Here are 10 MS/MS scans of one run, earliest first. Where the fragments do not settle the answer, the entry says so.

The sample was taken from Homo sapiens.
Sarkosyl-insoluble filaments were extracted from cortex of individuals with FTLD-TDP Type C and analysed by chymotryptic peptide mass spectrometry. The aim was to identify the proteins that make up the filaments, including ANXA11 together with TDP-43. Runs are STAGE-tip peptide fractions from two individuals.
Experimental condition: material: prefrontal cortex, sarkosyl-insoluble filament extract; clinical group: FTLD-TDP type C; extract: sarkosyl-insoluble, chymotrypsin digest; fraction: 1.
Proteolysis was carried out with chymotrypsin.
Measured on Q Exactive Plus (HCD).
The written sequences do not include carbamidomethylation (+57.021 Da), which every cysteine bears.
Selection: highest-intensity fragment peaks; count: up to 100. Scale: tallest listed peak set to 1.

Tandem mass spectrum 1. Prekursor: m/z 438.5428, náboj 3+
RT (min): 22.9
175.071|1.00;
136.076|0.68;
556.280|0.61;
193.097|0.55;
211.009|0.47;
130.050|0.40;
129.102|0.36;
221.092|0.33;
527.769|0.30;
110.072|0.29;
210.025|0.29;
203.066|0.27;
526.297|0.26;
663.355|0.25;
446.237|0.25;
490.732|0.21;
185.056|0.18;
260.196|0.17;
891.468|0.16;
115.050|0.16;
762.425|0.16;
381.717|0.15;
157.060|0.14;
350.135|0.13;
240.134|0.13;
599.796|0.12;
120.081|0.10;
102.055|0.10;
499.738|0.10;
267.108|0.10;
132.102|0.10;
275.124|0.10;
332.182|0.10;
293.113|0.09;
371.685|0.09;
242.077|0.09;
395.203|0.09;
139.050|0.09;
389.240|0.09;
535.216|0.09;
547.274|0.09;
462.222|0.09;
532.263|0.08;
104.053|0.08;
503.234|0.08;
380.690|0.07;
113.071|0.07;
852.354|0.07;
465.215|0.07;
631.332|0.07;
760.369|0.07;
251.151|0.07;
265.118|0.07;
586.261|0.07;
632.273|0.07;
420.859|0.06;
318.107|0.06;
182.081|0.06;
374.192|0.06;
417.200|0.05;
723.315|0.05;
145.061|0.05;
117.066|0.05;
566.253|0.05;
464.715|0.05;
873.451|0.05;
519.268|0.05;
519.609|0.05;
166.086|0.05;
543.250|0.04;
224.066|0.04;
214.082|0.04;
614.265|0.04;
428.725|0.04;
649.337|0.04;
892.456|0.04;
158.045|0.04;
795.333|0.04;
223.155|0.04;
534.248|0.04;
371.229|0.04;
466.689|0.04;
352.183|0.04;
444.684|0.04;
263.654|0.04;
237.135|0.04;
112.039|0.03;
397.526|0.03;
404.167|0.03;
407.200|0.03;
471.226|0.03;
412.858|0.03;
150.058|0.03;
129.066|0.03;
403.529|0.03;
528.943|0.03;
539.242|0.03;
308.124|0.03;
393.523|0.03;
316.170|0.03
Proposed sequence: unknown

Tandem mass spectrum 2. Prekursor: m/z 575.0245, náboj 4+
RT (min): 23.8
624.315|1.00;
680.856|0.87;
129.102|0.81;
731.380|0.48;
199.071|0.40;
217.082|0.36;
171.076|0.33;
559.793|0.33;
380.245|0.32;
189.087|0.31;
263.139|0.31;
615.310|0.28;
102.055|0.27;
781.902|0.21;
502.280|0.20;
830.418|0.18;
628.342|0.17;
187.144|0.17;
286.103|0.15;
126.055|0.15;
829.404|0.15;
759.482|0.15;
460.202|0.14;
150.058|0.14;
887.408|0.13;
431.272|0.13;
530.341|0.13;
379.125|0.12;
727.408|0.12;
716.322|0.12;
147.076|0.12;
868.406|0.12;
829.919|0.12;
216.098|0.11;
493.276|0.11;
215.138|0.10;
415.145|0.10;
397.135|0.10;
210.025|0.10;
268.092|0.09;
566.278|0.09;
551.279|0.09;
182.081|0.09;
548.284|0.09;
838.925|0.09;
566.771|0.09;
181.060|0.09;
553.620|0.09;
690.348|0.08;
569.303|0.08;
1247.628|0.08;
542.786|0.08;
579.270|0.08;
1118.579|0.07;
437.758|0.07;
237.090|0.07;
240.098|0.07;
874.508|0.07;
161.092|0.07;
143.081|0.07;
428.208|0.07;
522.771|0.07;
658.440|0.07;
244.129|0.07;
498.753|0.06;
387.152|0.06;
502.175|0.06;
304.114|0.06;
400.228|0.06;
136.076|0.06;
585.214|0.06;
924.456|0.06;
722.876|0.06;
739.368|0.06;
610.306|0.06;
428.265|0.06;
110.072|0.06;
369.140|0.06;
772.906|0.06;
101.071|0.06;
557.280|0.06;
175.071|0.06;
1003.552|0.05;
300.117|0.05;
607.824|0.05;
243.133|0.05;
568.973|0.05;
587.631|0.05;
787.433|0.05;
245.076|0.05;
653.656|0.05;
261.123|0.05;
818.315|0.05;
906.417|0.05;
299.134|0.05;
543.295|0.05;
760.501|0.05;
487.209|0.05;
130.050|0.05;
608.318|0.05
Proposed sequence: unidentified

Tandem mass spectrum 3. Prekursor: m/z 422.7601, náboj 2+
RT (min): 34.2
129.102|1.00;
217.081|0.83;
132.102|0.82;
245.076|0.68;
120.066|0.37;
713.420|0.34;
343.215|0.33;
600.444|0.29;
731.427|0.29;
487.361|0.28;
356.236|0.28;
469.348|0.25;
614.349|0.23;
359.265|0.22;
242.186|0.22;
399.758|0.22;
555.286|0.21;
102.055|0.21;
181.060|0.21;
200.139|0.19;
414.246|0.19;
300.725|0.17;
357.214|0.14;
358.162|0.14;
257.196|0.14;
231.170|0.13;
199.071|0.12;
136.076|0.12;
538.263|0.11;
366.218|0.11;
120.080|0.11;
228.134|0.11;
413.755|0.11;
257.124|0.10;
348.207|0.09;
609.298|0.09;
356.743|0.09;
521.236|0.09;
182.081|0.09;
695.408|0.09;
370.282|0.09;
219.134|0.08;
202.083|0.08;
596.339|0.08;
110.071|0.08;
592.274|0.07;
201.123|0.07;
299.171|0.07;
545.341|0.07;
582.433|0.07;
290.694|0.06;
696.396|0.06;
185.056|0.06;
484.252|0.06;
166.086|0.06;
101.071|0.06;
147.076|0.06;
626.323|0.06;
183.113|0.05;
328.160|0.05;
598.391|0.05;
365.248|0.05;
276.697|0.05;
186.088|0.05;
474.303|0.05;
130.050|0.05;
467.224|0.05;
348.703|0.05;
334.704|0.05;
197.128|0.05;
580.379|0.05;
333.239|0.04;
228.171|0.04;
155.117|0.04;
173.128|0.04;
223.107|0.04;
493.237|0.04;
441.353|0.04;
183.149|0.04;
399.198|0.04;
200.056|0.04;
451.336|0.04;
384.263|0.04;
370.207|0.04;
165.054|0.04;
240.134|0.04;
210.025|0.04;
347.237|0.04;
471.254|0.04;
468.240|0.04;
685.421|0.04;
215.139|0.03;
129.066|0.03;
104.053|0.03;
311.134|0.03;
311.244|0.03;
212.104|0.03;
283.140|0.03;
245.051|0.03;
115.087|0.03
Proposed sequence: DELKKVI
Conf.: probable, 95%
Ions assigned: 102.055 (immonium E), 132.102 (y1), 217.081 (a2), 228.171 (int. KV), 231.170 (y2), 242.186 (int. LK), 245.076 (b2), 257.196 (int. KK), 300.725 (y5^2), 348.207 (b6-18^2), 348.703 (b6-17^2), 357.214 (b6^2), 358.162 (b3), 359.265 (y3), 365.248 (y6^2), 370.282 (int. LKK), 413.755 (parent-18^2), 414.246 (parent-17^2), 468.240 (b4-18), 469.348 (y4-18), 487.361 (y4), 596.339 (b5-18), 600.444 (y5), 614.349 (b5), 685.421 (a6), 695.408 (b6-18), 696.396 (b6-17), 713.420 (b6)

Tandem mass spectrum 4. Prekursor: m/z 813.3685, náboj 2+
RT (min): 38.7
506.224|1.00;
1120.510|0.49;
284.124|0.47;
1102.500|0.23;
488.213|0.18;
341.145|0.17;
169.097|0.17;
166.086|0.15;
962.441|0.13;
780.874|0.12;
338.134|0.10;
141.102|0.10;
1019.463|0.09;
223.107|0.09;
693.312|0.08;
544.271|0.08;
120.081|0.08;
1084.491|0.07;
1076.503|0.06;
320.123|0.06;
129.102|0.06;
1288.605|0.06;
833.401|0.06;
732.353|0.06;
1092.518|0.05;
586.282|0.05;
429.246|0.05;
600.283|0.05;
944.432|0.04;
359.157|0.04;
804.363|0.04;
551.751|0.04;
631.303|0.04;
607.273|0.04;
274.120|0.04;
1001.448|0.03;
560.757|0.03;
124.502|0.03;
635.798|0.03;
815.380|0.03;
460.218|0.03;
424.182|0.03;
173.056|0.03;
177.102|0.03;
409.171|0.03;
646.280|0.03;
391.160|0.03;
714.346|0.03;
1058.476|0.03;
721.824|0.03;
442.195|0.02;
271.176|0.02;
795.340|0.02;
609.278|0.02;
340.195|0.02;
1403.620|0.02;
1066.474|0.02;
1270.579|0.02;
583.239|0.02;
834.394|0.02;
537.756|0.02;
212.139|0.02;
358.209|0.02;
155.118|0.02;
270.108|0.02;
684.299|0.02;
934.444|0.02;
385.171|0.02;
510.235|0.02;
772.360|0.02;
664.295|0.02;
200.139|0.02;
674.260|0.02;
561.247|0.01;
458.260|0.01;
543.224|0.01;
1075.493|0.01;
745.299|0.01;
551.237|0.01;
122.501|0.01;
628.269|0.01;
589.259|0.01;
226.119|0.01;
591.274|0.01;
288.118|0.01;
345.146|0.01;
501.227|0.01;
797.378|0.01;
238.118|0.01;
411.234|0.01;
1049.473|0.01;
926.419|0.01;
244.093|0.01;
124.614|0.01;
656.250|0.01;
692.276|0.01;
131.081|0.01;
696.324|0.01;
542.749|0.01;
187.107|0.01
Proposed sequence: KAASADSTTEGTPADGF
Conf.: probable, 90%
Ions assigned: 120.081 (immonium F), 141.102 (int. PA-28), 166.086 (y1), 169.097 (int. PA), 173.056 (int. DG), 200.139 (b2), 223.107 (y2), 244.093 (int. ADG), 270.108 (int. TEG-18), 271.176 (b3), 284.124 (int. PAD), 288.118 (int. TEG), 320.123 (y3-18), 338.134 (y3), 340.195 (b4-18), 341.145 (int. PADG), 358.209 (b4), 385.171 (int. EGTP), 391.160 (y4-18), 409.171 (y4), 411.234 (b5-18), 429.246 (b5), 488.213 (y5-18), 501.227 (b11-18^2), 506.224 (y5), 510.235 (b11^2), 544.271 (b6), 551.751 (b12-18^2), 560.757 (b12^2), 589.259 (y6-18), 600.283 (b13-18^2), 607.273 (y6), 609.278 (b13^2), 631.303 (b7), 635.798 (b14-18^2), 646.280 (y7-18), 664.295 (y7), 693.312 (b15-18^2), 714.346 (b8-18), 721.824 (b16-18^2), 732.353 (b8), 804.363 (parent-18^2), 815.380 (b9-18), 833.401 (b9), 934.444 (a10), 944.432 (b10-18), 962.441 (b10), 1001.448 (b11-18), 1019.463 (b11), 1092.518 (a12), 1102.500 (b12-18), 1120.510 (b12), 1270.579 (b14-18), 1288.605 (b14), 1403.620 (b15)

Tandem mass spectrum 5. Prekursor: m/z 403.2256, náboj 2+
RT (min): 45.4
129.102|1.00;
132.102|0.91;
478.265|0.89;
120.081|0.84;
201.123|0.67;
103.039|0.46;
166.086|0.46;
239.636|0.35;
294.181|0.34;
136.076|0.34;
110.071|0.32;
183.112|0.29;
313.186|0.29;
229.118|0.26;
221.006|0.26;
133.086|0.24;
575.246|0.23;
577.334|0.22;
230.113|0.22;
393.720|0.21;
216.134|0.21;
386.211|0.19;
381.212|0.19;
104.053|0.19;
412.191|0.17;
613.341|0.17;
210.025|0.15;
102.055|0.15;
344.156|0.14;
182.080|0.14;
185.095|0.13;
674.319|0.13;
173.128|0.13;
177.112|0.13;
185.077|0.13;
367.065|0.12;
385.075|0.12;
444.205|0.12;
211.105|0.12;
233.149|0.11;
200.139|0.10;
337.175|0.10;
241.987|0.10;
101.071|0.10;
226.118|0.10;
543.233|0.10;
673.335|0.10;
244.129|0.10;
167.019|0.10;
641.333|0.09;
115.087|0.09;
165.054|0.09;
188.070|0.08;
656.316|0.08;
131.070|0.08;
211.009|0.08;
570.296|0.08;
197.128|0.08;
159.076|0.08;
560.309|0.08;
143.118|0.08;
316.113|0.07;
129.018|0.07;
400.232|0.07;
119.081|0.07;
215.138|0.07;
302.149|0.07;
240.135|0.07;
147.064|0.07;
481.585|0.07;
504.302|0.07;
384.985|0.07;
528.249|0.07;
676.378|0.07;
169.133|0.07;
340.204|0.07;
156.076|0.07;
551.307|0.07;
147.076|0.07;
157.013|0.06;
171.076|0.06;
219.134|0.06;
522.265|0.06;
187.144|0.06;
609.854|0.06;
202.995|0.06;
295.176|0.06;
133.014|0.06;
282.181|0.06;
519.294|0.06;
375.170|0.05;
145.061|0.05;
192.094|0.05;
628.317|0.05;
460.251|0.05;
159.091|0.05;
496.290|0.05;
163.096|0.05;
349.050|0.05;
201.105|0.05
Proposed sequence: EVVPSKF
Conf.: probable, 85%
Ions assigned: 102.055 (a1), 120.081 (immonium F), 166.086 (y1), 201.123 (a2), 211.105 (b2-18), 229.118 (b2), 239.636 (y4^2), 294.181 (y2), 295.176 (int. PSK-18), 313.186 (int. PSK), 381.212 (y3), 460.251 (y4-18), 478.265 (y4), 560.309 (y5-17), 577.334 (y5)

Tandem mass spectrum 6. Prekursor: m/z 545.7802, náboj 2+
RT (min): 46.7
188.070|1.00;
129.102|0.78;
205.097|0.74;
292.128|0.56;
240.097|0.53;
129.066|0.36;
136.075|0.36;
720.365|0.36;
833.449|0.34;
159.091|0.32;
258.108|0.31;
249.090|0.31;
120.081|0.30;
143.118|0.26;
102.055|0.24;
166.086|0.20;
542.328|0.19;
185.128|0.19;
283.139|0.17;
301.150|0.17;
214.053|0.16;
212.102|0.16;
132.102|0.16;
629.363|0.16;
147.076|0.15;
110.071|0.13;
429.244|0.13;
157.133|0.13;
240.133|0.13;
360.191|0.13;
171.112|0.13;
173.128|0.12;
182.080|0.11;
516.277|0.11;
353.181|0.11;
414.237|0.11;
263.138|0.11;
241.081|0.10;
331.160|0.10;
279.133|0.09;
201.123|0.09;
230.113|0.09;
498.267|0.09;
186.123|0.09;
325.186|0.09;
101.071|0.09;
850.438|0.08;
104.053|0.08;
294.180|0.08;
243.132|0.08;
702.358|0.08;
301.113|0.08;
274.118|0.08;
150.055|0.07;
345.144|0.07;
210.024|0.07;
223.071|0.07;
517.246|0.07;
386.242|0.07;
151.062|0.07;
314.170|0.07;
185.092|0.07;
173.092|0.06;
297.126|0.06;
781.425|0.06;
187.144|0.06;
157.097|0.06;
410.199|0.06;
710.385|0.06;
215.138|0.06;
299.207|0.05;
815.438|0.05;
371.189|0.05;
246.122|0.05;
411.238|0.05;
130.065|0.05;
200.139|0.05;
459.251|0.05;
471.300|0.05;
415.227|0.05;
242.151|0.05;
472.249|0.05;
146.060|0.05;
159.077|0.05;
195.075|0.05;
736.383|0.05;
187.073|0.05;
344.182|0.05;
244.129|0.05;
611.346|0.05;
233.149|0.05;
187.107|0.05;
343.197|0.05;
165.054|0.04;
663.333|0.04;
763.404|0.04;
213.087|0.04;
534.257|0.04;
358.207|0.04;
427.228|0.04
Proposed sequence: EQLGKTAASW
Conf.: probable, 95%
Ions assigned: 101.071 (immonium Q), 102.055 (a1), 159.091 (immonium W), 205.097 (y1), 230.113 (a2), 240.097 (b2-18), 241.081 (b2-17), 244.129 (int. TAA), 258.108 (b2), 274.118 (y2-18), 292.128 (y2), 299.207 (int. LGK), 331.160 (int. TAAS), 343.197 (a3), 353.181 (b3-18), 358.207 (int. GKTA), 371.189 (b3), 410.199 (b4-18), 472.249 (y9-18^2), 702.358 (y7-18), 710.385 (b7-18), 720.365 (y7), 781.425 (b8-18), 815.438 (y8-18), 833.449 (y8)

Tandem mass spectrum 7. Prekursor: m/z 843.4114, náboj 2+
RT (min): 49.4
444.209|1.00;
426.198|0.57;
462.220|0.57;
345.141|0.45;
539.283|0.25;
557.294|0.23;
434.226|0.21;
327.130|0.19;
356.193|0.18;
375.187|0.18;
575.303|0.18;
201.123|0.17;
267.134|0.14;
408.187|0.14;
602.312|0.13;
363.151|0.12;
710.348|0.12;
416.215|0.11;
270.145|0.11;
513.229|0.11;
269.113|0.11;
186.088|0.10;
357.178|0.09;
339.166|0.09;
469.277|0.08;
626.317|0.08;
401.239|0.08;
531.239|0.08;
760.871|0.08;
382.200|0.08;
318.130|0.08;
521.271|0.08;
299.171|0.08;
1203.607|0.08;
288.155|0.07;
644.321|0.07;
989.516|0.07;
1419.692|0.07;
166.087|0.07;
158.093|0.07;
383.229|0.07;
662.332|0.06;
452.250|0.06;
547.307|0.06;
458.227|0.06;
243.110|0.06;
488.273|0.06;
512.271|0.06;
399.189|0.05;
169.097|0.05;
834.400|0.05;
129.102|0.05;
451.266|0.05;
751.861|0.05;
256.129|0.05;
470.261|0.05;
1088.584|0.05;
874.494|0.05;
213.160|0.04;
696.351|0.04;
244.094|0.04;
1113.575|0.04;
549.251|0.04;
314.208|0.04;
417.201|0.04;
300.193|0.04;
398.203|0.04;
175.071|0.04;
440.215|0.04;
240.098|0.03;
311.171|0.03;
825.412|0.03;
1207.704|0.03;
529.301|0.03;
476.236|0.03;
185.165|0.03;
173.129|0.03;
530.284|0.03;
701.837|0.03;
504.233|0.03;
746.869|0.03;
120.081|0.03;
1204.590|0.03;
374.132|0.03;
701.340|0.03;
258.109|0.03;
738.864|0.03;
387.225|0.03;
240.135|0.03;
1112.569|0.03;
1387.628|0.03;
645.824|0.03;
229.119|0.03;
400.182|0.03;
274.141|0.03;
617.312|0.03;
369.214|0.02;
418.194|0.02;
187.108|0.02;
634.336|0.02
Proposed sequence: NAIKRYQDVDSETF
Conf.: probable, 90%
Ions assigned: 120.081 (immonium F), 158.093 (a2), 166.087 (y1), 186.088 (b2), 267.134 (y2), 299.171 (b3), 602.312 (b10^2), 645.824 (b11^2), 701.340 (b12-18^2), 701.837 (b12-17^2), 710.348 (b12^2), 751.861 (b13-18^2), 760.871 (b13^2), 834.400 (parent-18^2), 874.494 (b7), 989.516 (b8), 1088.584 (b9), 1203.607 (b10), 1419.692 (b12)

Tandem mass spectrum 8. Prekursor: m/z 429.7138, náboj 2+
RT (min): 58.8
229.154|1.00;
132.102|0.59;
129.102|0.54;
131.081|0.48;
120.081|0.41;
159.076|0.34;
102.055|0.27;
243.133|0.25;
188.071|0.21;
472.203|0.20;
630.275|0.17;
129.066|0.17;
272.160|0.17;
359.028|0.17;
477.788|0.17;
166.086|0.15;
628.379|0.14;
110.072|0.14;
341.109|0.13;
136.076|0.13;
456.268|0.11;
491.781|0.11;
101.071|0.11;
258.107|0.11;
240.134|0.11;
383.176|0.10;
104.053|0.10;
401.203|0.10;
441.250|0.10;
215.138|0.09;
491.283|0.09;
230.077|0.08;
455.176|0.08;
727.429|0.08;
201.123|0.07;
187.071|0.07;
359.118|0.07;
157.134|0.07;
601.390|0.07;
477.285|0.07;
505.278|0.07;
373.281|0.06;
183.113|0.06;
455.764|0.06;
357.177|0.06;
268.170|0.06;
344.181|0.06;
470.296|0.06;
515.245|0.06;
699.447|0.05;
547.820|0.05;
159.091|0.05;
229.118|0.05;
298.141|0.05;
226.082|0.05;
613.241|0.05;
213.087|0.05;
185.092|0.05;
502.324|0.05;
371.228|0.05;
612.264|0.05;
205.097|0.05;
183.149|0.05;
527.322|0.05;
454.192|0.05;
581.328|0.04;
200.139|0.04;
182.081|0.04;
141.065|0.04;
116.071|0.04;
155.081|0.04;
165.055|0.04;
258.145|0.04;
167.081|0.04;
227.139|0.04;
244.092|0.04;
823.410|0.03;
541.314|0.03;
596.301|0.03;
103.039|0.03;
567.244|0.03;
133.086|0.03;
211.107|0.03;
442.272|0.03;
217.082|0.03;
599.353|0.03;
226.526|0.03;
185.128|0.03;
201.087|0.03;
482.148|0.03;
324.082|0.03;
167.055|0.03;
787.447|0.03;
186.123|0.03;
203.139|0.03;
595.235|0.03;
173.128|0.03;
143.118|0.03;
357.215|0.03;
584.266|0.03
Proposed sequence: SALENDPL
Conf.: probable, 95%
Ions assigned: 102.055 (immonium E), 131.081 (a2), 132.102 (y1), 141.065 (b2-18), 159.076 (b2), 229.154 (y2), 272.160 (b3), 341.109 (int. END-18), 344.181 (y3), 357.177 (int. LEN), 359.118 (int. END), 401.203 (b4), 472.203 (int. LEND), 515.245 (b5), 612.264 (b6-18), 613.241 (b6-17), 630.275 (b6)

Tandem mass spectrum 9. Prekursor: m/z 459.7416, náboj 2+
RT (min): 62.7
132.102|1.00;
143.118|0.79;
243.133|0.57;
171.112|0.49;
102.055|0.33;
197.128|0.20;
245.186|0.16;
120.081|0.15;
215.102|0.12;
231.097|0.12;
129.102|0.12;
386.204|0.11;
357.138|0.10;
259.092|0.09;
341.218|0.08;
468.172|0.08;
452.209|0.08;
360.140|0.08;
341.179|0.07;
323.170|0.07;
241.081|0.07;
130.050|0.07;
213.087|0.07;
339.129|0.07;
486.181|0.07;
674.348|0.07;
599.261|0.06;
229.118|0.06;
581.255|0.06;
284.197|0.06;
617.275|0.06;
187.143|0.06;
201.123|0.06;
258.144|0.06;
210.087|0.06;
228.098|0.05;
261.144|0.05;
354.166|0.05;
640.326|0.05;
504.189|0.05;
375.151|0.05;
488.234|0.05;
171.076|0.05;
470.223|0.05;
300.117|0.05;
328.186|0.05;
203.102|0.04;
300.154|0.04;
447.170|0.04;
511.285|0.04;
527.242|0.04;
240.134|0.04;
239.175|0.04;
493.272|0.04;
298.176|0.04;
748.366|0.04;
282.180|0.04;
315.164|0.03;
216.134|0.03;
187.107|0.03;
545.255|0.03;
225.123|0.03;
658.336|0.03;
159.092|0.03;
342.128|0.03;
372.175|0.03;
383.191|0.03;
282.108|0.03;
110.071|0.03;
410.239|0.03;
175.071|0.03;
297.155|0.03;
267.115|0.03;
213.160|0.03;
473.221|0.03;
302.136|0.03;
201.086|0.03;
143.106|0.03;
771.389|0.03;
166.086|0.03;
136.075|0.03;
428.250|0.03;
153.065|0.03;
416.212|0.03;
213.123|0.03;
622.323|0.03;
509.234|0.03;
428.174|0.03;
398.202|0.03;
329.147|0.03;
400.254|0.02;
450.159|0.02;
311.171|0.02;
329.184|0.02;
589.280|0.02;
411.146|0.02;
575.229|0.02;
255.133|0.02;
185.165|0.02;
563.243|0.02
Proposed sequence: AVIGSTEEL
Conf.: probable, 95%
Ions assigned: 102.055 (immonium E), 132.102 (y1), 143.118 (a2), 171.112 (b2), 185.165 (int. VI-28), 203.102 (int. TE-28), 213.087 (int. TE-18), 213.160 (int. VI), 231.097 (int. TE), 240.134 (int. IGS-18), 241.081 (int. EE-18), 243.133 (y2-18), 258.144 (int. IGS), 259.092 (int. EE), 261.144 (y2), 284.197 (b3), 341.218 (b4), 342.128 (int. TEE-18), 360.140 (int. TEE), 372.175 (y3-18), 375.151 (int. GSTE), 400.254 (a5), 410.239 (b5-18), 428.250 (b5), 447.170 (int. STEE), 473.221 (y4-18), 511.285 (b6-18), 617.275 (y6-18), 640.326 (b7-18), 658.336 (b7), 748.366 (y7)

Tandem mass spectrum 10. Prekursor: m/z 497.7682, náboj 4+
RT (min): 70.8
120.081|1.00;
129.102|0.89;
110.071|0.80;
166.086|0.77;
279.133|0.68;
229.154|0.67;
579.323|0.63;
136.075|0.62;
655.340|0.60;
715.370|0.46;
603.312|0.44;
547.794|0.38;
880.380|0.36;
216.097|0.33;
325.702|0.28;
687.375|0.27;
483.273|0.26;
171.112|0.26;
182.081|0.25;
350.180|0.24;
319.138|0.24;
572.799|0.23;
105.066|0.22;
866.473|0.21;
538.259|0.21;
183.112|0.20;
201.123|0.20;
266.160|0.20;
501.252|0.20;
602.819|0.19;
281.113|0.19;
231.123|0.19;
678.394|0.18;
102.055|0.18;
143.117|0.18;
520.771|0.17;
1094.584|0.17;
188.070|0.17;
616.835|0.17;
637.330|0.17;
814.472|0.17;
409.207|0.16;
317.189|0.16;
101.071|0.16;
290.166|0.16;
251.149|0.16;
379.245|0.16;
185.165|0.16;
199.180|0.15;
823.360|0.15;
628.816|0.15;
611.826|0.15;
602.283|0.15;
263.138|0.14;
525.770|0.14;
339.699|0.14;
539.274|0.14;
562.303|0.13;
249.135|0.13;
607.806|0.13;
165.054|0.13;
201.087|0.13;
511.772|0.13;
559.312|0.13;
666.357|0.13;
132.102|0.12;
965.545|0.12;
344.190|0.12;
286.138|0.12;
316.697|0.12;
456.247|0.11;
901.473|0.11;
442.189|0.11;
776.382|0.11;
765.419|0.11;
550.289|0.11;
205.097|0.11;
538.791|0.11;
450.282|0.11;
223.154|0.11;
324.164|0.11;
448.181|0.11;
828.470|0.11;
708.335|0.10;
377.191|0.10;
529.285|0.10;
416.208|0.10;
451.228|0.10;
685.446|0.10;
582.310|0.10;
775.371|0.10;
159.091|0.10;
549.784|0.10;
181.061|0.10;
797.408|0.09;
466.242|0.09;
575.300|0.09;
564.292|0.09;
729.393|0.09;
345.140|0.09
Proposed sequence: unknown